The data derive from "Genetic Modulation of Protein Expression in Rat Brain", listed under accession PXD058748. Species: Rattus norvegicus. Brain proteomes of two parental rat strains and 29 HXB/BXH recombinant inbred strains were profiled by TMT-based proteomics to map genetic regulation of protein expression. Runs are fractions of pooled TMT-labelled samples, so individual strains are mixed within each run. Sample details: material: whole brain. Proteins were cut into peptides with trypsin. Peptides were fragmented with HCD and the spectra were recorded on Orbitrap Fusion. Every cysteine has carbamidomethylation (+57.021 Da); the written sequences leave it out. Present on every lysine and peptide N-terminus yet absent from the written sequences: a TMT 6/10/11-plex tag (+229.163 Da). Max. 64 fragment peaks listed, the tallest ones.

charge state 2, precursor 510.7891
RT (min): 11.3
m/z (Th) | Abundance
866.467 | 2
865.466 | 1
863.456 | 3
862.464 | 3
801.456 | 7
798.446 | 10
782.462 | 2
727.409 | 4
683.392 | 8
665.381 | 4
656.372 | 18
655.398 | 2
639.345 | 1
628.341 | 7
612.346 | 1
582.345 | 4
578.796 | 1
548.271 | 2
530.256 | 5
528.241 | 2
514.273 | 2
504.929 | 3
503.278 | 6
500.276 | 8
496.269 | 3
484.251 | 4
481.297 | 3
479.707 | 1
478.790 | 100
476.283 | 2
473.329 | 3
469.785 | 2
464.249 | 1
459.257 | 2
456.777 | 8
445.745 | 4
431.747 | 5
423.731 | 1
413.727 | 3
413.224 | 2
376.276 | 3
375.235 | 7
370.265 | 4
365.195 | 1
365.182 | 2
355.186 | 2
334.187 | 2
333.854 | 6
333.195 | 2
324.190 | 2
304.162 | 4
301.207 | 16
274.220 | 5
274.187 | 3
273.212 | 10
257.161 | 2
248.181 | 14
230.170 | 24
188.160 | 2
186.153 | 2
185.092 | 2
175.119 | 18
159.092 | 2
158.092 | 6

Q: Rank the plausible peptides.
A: APM[Oxidation]TTVR
Reliability: firm

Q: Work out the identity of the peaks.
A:
y1-NH3: 158.09
y1: 175.12
whole tag: 230.17
y2-NH3: 257.16
a1: 273.21
y2: 274.19
b1: 301.21
a2: 370.27
y3: 375.24
y4-NH3: 459.26
y4: 476.28
prec-CH4SO²⁺: 478.79
b3-CH4SO: 481.30
b4-CH4SO: 582.35
y6-CH4SO: 656.37
b5-CH4SO: 683.39
b6-CH4SO: 782.46

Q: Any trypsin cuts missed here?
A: There are none.

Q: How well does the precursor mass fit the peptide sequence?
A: The theoretical m/z is 510.7891, which gives an error of 0.0 ppm.